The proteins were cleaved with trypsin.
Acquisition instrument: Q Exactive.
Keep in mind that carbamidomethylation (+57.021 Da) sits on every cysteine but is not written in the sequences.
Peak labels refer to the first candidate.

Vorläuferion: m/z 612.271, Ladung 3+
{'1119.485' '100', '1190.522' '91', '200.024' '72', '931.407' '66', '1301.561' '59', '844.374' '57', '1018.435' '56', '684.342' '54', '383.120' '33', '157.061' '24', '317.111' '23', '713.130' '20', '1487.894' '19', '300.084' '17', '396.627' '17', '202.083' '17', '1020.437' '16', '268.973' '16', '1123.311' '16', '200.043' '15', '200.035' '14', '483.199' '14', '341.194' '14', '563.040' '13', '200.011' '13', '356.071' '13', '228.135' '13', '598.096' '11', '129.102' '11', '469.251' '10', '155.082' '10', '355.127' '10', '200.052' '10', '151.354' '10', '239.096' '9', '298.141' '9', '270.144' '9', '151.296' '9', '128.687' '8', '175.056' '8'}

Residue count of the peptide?
Residues: 17.

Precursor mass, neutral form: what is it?
A neutral mass of 1833.791 Da follows from (m/z − 1.00728) × 3.

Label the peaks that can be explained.
341.19 -> y3 +GHK; 469.25 -> y4 +Q; 684.34 -> y6 +SQ; 844.37 -> y7 +C; 931.41 -> y8 +S; 1018.44 -> y9 +S; 1119.49 -> y10 +T; 1190.52 -> y11 +A; 202.08 -> b2 +SN; 317.11 -> b3 +D; 129.10 -> y1-18; 1301.56 -> y12-17; 300.08 -> b3-17; 228.14 -> internal-VQ

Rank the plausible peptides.
#1 SNDTVQATSSCSQQGHK | almost certain

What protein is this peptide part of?
FmdB family transcriptional regulator (FUT82_08990, A0AAE6ITQ9, Treponema phagedenis), residues 63 to 79.

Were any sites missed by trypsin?
No, none.

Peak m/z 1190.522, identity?
The signal at m/z 1190.522 is annotated y11: the last 11 residues (ATSSCSQQGHK), charge 1+.

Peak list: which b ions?
b2 and b3.